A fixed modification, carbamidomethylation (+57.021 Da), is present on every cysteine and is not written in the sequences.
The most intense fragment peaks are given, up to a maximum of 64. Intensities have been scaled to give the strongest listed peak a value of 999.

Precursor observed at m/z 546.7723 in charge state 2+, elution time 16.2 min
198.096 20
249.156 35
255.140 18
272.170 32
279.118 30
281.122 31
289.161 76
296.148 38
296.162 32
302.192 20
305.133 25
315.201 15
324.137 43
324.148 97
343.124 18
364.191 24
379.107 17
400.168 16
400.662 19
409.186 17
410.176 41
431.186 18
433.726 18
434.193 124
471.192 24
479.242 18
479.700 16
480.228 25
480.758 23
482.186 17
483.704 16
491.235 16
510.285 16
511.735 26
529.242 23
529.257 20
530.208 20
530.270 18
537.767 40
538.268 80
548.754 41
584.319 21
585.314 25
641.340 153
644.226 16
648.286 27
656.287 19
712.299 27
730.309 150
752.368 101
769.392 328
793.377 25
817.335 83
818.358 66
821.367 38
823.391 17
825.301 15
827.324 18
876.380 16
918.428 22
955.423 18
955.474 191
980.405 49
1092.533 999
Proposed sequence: HWQGGPSAPR
Match confidence: 99%
Calculated monoisotopic mass: 1091.5261 Da
Precursor error: +3.6 ppm
Matched intensity: 63%
Bond coverage: 6 of 9
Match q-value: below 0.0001
Protein: LuxR-like DNA-binding protein (CCNA_00823, A0A0H3C4P0)
Protein's organism: Caulobacter vibrioides
Stretches of unproven order: G5-A8
Ion assignments: 272.170 y2, 584.319 y6, 641.340 y7, 769.392 y8, 955.474 y9, 324.148 b2, 821.367 b8, 918.428 b9, 255.140 y2-17, 752.368 y8-17, 434.193 b3-18, 296.148 a2, 793.377 a8, 537.767 precursor-18^2, 538.268 precursor-17^2, 1092.533 precursor

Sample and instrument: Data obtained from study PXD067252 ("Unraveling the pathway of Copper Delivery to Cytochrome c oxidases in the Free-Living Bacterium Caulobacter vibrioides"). The biological source of the sample is Caulobacter vibrioides NA1000. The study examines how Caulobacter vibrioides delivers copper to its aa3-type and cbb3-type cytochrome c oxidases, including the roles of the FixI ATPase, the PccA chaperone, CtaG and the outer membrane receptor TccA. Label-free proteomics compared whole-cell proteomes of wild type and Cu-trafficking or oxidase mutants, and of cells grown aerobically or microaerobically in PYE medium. Conditions of this sample: strain: NA1000; material: whole cells. Protease used: trypsin. Acquisition instrument: timsTOF Pro.